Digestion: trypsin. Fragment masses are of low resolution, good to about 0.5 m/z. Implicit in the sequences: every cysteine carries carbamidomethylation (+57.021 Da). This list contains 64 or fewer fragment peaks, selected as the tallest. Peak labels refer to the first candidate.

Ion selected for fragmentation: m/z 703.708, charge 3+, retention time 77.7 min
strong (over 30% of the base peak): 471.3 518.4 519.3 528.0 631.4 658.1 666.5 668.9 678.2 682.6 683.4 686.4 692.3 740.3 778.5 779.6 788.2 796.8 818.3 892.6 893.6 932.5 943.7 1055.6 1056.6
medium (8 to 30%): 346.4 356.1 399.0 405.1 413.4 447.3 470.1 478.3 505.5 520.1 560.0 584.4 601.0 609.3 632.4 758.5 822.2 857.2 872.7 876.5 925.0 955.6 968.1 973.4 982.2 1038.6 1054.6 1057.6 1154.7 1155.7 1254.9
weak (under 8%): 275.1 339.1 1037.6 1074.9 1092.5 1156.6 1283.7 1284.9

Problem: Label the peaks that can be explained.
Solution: 275.1 y3+, 339.1 b3-NH3+, 447.3 y5+, 471.3 b4+, 478.3 b8++, 518.4 y6+, 528.0 b9++, 584.4 b5+, 609.3 b10++, 631.4 y7+, 632.4 y7+ M+1, 666.5 b11++, 740.3 b12++, 778.5 y8+, 779.6 y8+ M+1, 796.8 b13++, 892.6 y9+, 893.6 y9+ M+1, 955.6 b8+, 968.1 y18-H2O++, 982.2 b18++, 1038.6 y10-NH3+, 1054.6 b9+, 1055.6 y10+, 1056.6 y10+ M+1, 1154.7 y11+, 1155.7 y11+ M+1, 1283.7 y12+, 1284.9 y12+ M+1

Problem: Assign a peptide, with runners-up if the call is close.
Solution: RAKDINQEVYNFLATAGAK
Probability correct: 0.99

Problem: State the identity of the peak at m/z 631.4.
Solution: m/z 631.4, ion y7+, the last 7 residues (LATAGAK), charge 1+.